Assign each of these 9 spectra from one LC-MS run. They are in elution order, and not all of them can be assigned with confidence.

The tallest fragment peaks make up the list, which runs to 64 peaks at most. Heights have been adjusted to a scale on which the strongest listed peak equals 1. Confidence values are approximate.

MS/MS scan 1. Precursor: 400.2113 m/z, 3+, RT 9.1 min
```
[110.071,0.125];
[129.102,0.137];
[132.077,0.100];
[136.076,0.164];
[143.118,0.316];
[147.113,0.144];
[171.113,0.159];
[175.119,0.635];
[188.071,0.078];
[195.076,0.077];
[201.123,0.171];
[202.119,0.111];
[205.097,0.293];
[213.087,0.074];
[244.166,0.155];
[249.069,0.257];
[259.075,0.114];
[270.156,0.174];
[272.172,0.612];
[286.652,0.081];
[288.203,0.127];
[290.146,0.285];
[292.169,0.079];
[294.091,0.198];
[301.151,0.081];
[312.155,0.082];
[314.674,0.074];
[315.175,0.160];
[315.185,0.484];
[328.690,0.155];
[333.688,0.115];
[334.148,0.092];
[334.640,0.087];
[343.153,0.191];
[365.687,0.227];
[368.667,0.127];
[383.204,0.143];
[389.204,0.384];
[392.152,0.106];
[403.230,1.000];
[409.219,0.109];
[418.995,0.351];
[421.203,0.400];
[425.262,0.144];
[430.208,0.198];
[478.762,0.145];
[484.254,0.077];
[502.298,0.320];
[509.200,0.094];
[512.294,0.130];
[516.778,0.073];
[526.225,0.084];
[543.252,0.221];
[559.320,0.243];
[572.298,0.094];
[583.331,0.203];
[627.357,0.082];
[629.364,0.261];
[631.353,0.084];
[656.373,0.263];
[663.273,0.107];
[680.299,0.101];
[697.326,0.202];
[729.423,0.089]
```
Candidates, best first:
1. NQK[Carbamidomethyl]DPGVLDR, likely, 70%
Annotated peaks: 175.12 -> y1, 202.12 -> y3^2, 290.15 -> y2, 328.69 -> y6^2, 403.23 -> y3, 478.76 -> y8^2, 502.30 -> y4, 526.23 -> b4-17, 543.25 -> b4, 559.32 -> y5, 656.37 -> y6, 680.30 -> b6-17, 697.33 -> b6

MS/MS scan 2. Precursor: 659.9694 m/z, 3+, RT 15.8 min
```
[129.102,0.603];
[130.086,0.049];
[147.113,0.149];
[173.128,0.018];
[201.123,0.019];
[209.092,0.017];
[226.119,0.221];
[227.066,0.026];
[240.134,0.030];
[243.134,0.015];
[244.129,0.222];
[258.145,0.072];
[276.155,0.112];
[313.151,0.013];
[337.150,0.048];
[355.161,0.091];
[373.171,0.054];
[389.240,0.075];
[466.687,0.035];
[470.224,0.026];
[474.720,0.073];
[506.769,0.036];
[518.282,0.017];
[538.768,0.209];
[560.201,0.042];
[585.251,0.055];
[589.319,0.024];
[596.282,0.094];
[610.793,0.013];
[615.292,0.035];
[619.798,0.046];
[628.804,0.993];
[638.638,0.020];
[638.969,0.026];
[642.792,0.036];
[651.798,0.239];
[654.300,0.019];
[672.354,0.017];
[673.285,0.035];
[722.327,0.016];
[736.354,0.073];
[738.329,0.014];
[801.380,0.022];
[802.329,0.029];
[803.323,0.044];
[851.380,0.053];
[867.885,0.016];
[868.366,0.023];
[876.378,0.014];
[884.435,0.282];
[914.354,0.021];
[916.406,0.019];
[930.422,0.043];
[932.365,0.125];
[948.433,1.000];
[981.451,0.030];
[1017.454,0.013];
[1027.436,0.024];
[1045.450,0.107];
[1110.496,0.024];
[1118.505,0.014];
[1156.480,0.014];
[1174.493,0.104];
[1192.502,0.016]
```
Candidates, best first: no peptide assigned

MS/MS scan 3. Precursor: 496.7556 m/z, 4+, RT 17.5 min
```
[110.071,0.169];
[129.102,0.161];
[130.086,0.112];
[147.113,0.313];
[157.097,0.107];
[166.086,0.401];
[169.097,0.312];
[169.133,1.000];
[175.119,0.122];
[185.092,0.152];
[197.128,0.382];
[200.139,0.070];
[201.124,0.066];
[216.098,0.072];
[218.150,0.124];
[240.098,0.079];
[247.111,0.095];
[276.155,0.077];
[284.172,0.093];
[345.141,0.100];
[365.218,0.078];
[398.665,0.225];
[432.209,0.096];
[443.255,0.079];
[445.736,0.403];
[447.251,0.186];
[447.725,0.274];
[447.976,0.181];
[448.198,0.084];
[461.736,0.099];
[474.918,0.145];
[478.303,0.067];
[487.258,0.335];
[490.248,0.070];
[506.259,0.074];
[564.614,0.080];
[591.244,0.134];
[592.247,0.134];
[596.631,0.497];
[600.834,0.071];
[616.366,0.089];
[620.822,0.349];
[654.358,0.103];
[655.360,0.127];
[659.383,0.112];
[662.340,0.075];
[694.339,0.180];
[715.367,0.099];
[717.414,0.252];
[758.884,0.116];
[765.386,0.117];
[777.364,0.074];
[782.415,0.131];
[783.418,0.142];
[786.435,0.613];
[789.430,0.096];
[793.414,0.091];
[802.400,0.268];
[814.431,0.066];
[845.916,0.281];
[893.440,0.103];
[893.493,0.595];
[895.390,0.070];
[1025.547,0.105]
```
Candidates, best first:
1. PVPSSSGGDAHVPHGSQVIR, probable, 90%
Annotated peaks: 110.07 -> imm H, 169.13 -> a2, 175.12 -> y1, 197.13 -> b2, 447.25 -> y8^2, 447.73 -> y18^4, 447.98 -> y18^4 isotope, 506.26 -> y15^3, 596.63 -> y18^3, 600.83 -> y11^2, 659.38 -> y6, 715.37 -> y14^2, 758.88 -> y15^2, 802.40 -> y16^2, 845.92 -> y17^2, 893.49 -> y8

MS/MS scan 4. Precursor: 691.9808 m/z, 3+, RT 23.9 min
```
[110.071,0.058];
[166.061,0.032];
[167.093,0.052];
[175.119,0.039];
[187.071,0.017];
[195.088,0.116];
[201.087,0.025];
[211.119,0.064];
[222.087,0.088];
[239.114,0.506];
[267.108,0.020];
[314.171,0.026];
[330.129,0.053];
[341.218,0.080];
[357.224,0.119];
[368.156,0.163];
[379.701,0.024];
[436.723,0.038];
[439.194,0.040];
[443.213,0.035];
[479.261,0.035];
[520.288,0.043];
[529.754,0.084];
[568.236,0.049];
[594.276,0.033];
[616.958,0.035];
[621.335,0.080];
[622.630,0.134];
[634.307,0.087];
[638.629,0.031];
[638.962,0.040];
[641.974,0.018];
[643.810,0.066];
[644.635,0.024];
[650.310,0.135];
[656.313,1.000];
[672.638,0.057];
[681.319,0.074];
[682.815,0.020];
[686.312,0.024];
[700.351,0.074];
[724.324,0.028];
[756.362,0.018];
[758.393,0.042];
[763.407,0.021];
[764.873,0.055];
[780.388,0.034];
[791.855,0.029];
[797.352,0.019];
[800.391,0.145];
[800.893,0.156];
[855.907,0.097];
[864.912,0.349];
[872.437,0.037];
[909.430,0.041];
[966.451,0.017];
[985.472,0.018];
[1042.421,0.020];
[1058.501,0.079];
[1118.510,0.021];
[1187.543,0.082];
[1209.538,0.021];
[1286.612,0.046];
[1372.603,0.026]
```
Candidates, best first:
1. THEAEIVEGENH[Oxidation]TYC[Carbamidomethyl]IR, likely, 65%
Annotated peaks: 110.07 -> imm H, 175.12 -> y1, 211.12 -> a2, 239.11 -> b2, 314.17 -> int(AEI), 330.13 -> int(EAE), 368.16 -> b3, 439.19 -> b4, 443.21 -> int(EAEI), 568.24 -> b5, 594.28 -> y4-17, 681.32 -> b6, 686.31 -> precursor-17^3, 780.39 -> b7, 909.43 -> b8, 966.45 -> b9, 1209.54 -> b11

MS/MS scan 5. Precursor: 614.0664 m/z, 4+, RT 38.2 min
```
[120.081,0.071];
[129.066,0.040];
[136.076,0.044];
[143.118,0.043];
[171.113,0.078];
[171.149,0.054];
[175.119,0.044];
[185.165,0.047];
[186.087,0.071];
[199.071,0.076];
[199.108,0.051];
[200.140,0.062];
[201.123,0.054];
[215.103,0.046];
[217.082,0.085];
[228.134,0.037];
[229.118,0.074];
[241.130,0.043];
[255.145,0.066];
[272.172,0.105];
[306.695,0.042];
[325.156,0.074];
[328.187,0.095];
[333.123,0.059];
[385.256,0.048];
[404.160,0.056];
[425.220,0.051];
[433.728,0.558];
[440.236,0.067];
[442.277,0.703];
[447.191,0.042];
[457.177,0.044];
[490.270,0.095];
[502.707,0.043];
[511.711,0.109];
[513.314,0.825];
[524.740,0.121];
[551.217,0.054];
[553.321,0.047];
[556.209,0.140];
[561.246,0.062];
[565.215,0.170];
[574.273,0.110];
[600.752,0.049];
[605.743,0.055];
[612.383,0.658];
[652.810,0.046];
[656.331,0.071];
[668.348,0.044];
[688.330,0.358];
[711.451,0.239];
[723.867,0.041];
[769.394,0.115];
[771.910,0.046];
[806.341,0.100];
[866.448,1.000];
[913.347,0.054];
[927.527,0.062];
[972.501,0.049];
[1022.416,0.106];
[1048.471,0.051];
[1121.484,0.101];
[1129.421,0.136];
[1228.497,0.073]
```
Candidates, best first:
1. AGGM[Oxidation]ATTGK[Carbamidomethyl]EAVLDVIPTDIHQR, likely, 65%
Annotated peaks: 129.07 -> b2, 175.12 -> y1, 186.09 -> b3, 328.19 -> int(VLD), 333.12 -> b4, 404.16 -> b5, 433.73 -> y7^2, 440.24 -> y3, 490.27 -> y8^2, 524.74 -> b11^2, 553.32 -> y4, 574.27 -> b12^2, 668.35 -> y5, 688.33 -> b14^2, 769.39 -> y6, 866.45 -> y7, 1048.47 -> b11

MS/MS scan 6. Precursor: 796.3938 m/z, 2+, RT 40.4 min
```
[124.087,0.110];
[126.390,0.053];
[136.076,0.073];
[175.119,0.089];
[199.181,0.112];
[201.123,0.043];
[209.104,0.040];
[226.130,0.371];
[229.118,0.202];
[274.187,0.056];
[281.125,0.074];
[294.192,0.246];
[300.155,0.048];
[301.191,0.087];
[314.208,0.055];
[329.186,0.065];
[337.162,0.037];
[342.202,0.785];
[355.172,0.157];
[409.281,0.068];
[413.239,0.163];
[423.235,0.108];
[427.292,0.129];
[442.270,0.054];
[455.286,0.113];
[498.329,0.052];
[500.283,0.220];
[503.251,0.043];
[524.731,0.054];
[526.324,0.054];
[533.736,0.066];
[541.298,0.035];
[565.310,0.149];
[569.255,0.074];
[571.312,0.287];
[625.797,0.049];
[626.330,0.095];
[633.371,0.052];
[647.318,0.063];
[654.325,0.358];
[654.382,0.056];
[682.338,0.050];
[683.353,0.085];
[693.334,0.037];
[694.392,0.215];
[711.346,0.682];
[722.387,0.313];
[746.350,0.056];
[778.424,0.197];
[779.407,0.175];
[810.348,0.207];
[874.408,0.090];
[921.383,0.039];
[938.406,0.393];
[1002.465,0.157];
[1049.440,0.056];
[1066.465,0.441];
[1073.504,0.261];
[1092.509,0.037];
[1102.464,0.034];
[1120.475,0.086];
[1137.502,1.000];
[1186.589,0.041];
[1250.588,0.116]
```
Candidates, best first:
1. LDLIAQQM[Dioxidation]M[Oxidation]PEVR, probable, 90%
Annotated peaks: 175.12 -> y1, 201.12 -> a2, 229.12 -> b2, 274.19 -> y2, 314.21 -> a3, 342.20 -> b3, 413.24 -> int(DLIA), 427.29 -> a4, 455.29 -> b4, 498.33 -> a5, 500.28 -> y4, 524.73 -> y8-18^2, 526.32 -> b5, 533.74 -> y8^2, 569.26 -> y9^2, 625.80 -> y10^2, 647.32 -> y5, 654.38 -> b6, 682.34 -> y11^2, 746.35 -> y6-64, 810.35 -> y6, 874.41 -> y7-64, 921.38 -> y7-17, 938.41 -> y7, 1002.47 -> y8-64, 1049.44 -> y8-17, 1066.47 -> y8, 1073.50 -> y9-64, 1092.51 -> b9, 1120.48 -> y9-17, 1137.50 -> y9, 1186.59 -> y10-64, 1250.59 -> y10

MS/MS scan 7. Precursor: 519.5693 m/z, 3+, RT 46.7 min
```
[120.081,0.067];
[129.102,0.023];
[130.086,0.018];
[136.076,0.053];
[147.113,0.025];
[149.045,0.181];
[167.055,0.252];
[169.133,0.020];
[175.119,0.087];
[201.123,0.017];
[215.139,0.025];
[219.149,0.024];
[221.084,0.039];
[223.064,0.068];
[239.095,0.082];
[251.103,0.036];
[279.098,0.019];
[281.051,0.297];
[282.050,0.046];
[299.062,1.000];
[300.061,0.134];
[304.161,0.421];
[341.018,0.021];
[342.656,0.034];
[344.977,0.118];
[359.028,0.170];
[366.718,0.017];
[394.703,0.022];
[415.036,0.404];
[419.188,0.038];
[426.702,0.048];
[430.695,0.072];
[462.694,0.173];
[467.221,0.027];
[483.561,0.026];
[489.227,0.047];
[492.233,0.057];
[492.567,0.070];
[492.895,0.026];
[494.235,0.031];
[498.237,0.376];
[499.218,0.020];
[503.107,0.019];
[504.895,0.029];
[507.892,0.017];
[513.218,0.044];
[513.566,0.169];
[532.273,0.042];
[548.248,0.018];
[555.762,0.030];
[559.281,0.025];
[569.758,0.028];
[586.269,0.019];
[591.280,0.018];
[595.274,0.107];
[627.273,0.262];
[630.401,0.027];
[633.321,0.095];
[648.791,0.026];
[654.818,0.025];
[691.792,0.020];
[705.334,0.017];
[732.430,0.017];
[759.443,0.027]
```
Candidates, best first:
1. M[Oxidation]INLSVPDTIDER, carrying a calcium ion in place of two protons (+37.947 Da) at an undetermined site, probable, 85%
Annotated peaks: 175.12 -> y1, 304.16 -> y2, 419.19 -> y3, 498.24 -> precursor-64^3, 513.57 -> precursor-18^3, 532.27 -> y4, 633.32 -> y5, 648.79 -> y11^2, 705.33 -> y12^2

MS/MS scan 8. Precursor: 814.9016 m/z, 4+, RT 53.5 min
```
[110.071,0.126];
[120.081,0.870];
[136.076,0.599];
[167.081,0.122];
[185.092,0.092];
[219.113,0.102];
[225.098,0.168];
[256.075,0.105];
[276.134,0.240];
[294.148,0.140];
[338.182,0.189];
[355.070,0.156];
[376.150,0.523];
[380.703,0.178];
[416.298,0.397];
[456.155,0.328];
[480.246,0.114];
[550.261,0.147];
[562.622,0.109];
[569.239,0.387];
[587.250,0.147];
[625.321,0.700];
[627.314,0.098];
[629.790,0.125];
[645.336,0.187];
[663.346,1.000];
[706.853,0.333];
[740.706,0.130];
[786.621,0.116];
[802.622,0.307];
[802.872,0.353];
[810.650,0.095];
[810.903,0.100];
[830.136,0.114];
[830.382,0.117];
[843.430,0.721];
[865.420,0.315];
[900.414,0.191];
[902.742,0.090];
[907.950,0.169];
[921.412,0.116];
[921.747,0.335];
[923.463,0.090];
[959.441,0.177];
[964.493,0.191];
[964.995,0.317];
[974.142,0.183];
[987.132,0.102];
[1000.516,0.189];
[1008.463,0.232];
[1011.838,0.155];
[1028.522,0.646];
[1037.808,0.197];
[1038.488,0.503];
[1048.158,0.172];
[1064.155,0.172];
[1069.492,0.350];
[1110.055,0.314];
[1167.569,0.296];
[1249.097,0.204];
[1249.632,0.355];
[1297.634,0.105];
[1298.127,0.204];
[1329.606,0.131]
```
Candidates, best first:
1. HSLPDLPYDYGALEP[Oxidation]HINAQIM[Oxidation]QLHHSK, unlikely, 10%
2. HSLPDLPYDYGALEPHINAQIM[Oxidation]QLH[Oxidation]HSK, unlikely, 10%
3. HSLPDLPYDYGALEPHINAQIM[Oxidation]QLHH[Oxidation]SK, unlikely, 10%
4. HSLPDLPYDYGALEPH[Oxidation]INAQIM[Oxidation]QLHHSK, unlikely, 10%
Too few site-determining ions to place the modification firmly.
Annotated peaks for the first candidate: 110.07 -> imm H, 136.08 -> imm Y, 225.10 -> b2, 338.18 -> b3, 376.15 -> int(PYD), 380.70 -> b7^2, 550.26 -> b5, 562.62 -> y14^3, 629.79 -> b11^2, 645.34 -> b6-18, 663.35 -> b6, 810.65 -> precursor-17^4, 810.90 -> precursor-17^4 isotope, 843.43 -> y14^2, 865.42 -> y22^3, 907.95 -> y15^2, 923.46 -> b8, 964.49 -> y16^2, 965.00 -> y16^2 isotope, 1028.52 -> y18^2, 1038.49 -> b9, 1110.06 -> y19^2, 1167.57 -> y20^2, 1249.10 -> y21^2, 1297.63 -> y22^2, 1298.13 -> y22^2 isotope, 1329.61 -> b12

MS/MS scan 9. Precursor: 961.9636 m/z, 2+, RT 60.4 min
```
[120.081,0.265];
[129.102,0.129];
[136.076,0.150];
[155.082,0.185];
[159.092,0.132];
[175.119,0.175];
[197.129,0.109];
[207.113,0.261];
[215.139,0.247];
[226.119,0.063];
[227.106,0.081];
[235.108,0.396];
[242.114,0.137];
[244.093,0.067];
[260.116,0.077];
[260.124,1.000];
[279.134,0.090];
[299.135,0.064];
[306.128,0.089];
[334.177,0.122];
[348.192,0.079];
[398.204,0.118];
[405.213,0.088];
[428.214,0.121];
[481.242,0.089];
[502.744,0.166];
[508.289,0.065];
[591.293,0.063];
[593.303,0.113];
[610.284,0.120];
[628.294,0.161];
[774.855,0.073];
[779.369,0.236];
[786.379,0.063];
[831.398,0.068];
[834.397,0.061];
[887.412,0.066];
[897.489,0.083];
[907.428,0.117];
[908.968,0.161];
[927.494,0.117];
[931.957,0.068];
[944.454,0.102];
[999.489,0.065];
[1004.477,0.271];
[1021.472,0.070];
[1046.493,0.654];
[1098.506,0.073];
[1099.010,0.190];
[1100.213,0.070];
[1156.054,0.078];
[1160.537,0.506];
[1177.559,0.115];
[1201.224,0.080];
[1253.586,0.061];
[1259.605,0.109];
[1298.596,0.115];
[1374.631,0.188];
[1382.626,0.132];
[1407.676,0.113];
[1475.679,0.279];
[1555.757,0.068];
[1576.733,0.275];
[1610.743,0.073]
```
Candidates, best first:
1. IAQDLEM[Dioxidation]YGVNYFSIK, possible, 40%
Annotated peaks: 120.08 -> imm F, 129.10 -> y1-18, 136.08 -> imm Y, 428.21 -> b4, 927.49 -> y8, 1253.59 -> y10, 1382.63 -> y11, 1610.74 -> y13

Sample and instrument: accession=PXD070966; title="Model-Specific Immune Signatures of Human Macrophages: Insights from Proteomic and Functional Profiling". This sample is of Homo sapiens origin. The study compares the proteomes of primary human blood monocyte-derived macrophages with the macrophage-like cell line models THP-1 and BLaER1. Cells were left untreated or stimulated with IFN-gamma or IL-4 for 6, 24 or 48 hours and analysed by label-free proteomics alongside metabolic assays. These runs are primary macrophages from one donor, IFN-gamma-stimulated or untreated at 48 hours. Enzyme used for proteolysis: trypsin. The measurements used Orbitrap Exploris 480 as the mass spectrometer and HCD for fragmentation.